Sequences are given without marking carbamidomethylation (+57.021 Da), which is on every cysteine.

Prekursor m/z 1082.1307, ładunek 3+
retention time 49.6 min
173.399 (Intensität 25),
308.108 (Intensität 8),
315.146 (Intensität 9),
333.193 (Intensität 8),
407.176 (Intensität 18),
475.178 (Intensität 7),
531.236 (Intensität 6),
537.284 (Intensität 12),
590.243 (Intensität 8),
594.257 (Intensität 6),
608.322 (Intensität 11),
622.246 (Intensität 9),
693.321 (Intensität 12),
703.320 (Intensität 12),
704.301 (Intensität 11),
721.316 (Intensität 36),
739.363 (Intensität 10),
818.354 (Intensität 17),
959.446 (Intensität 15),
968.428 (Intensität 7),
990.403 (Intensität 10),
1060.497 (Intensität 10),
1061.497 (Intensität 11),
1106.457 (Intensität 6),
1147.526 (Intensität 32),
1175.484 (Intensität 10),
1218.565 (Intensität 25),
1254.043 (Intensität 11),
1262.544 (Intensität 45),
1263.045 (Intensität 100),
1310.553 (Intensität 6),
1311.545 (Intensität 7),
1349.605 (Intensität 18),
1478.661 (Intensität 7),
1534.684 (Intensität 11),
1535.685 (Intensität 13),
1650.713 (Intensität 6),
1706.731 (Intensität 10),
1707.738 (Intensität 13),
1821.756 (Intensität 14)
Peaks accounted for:
* 333.193 = y2
* 537.284 = y4
* 608.322 = y5
* 739.363 = y6
* 959.446 = y8
* 1060.497 = y9
* 1147.526 = y10
* 1218.565 = y11
* 1349.605 = y12
* 1534.684 = y15
* 1706.731 = y17
* 1821.756 = y18
* 1262.544 = y25^2+
* 315.146 = b2
* 475.178 = b3
* 622.246 = b4
* 721.316 = b5
* 1106.457 = b9
* 1310.553 = b11
* 693.321 = a5
* 308.108 = internal-CF
* 407.176 = internal-CFV
* 590.243 = internal-PCGAGF
* 1061.497 = y9 isotope
* 1263.045 = y25^2+ isotope
* 1311.545 = b11 isotope
* 1535.685 = y15 isotope
* 1707.738 = y17 isotope
Best match: WQCFVPCGAGFLN(deam)GN(deam)GGAMASTGYMAGFWK - 90%
Modifications: deamidation on N13 and deamidation on N15
Mass error: -0.3 ppm
Share of listed intensity explained: 79%
Bonds covered: 18 of 29
From protein: Uncharacterized protein (FEAC_24950, A0A0D8FU75)
Measured neutral mass: 3243.370 Da
Order not shown by the fragments: W1-Q2, P6-A9, G10-F11, G14-N15, G16-A18, G23-Y24, G27-F28, W29-K30

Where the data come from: Species of origin: Ferrimicrobium acidiphilum DSM 19497. The proteins had been digested by trypsin. Peptides were fragmented with HCD and the spectra were recorded on Orbitrap Fusion.